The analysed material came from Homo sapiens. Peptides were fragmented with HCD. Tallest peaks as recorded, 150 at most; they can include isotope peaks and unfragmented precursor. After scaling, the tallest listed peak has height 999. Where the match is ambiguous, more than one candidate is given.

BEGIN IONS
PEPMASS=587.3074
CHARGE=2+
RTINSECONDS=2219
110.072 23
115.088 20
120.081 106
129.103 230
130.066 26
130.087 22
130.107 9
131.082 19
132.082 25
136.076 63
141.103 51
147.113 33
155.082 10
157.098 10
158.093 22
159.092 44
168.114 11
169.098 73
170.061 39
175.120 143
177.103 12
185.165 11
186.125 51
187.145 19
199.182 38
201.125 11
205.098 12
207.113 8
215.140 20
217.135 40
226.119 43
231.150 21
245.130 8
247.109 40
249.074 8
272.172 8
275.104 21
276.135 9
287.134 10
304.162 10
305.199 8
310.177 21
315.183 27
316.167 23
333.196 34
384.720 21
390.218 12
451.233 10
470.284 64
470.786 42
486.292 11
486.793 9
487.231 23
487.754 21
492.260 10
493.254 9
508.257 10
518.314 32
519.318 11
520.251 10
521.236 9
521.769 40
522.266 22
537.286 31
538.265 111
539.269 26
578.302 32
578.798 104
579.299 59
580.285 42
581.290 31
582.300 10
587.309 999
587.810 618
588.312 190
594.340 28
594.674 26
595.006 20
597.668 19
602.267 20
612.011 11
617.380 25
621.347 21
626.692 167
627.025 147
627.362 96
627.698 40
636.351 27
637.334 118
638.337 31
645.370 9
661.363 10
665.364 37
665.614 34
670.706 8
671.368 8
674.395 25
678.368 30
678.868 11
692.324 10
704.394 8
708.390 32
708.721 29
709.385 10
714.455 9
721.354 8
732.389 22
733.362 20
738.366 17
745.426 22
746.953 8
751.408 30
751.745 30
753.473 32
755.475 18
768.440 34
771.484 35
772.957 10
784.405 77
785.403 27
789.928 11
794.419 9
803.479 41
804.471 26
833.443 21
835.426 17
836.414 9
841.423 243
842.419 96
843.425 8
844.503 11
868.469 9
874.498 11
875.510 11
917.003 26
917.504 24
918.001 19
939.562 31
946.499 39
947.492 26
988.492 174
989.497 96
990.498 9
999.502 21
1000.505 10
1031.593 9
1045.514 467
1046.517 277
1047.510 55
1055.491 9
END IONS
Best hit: KGFGFVSFER (very high)
Molecular formula: C56H80N14O14
Precursor error: +2.0 ppm
Bonds covered: 9 of 9
Order taken from the database: none
What each peak is:
imm F	120.081
y1-NH3	158.093
b2-H2O	168.114
b2-NH3	169.098
y1	175.120
int. GF-CO	177.103
b2	186.125
int. GF	205.098
y2-NH3	287.134
y2	304.162
a3	305.199
b3-H2O	315.183
b3-NH3	316.167
b3	333.196
b4	390.218
y3	451.233
b5-NH3	520.251
y4-NH3	521.236
b5	537.286
y4	538.265
y4 isotope	539.269
p-H2O++	578.302
p-NH3++	578.798
p-NH3++ isotope	579.299
p++	587.309
p++ isotope	587.810
p++ 2nd isotope	588.312
b6	636.351
y5	637.334
y5 isotope	638.337
y6	784.405
y6 isotope	785.403
y7	841.423
y7 isotope	842.419
y7 2nd isotope	843.425
y8	988.492
y8 isotope	989.497
y8 2nd isotope	990.498
b9	999.502
b9 isotope	1000.505
y9	1045.514
y9 isotope	1046.517